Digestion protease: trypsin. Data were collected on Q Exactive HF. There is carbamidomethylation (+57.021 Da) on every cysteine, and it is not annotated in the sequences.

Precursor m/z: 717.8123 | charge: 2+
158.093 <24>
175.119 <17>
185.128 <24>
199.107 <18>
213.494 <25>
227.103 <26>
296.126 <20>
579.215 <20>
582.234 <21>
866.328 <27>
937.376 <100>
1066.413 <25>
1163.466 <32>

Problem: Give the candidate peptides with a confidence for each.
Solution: LASPEATDADCER
Certainty: 99%

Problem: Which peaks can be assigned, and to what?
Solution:
- y_1-NH3, 158.093
- y_1, 175.119
- b_2, 185.128
- internal PE-CO, 199.107
- internal PE, 227.103
- y_4, 579.215
- y_10²⁺, 582.234
- y_7, 866.328
- y_8, 937.376
- y_9, 1066.413
- y_10, 1163.466

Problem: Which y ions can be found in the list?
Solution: y1, y4, y7, y8, y9 and y10.